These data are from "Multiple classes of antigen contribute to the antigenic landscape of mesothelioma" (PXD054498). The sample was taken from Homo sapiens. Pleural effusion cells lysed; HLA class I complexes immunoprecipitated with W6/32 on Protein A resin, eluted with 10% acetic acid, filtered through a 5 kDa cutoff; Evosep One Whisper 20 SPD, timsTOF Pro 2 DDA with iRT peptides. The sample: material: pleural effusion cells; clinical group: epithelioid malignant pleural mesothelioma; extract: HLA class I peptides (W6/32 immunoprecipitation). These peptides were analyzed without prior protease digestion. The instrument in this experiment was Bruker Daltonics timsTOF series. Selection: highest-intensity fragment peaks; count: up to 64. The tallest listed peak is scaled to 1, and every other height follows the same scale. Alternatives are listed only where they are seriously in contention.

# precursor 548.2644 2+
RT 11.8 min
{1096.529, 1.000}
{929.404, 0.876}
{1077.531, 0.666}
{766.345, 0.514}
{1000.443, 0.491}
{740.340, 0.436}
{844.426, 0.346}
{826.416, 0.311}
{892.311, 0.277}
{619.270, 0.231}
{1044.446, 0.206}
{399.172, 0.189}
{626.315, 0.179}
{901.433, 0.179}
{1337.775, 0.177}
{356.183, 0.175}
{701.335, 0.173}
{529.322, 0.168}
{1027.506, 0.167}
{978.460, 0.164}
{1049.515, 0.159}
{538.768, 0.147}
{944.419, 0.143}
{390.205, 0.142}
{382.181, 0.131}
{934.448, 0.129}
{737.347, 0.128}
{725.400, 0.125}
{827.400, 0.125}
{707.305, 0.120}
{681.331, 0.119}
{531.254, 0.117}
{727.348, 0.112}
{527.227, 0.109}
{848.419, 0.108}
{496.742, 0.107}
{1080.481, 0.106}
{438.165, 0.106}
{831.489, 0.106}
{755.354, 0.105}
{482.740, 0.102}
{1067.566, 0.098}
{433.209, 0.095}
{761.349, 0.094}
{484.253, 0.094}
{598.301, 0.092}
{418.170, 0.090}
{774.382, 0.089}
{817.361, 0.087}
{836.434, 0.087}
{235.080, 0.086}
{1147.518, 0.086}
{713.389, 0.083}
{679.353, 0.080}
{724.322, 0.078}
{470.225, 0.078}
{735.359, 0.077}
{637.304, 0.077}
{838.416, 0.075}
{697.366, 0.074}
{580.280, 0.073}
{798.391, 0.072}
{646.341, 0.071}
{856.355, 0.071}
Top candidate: NHFQVNHTV 0.99
Mods: none | Calculated monoisotopic mass: 1094.5257 Da | Error: -10.5 ppm | Explained intensity: 22% | Cleavages seen: 6 of 8 | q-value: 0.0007 | Source protein: Mitochondrial import receptor subunit TOM40 homolog (TOMM40, O96008) | Protein's organism: Homo sapiens | Order not fixed by the main ion series: N1-H2, H7-T8
Fragment annotation: y3 at 356.183, y4 at 470.225, y6 at 697.366, y7 at 844.426, b3 at 399.172, b4 at 527.227, b5 at 626.315, b6 at 740.340, b8 at 978.460, y6-H2O at 679.353, y7-H2O at 826.416, y7-NH3 at 827.400, y8-NH3++ at 482.740, b2-NH3 at 235.080, a5 at 598.301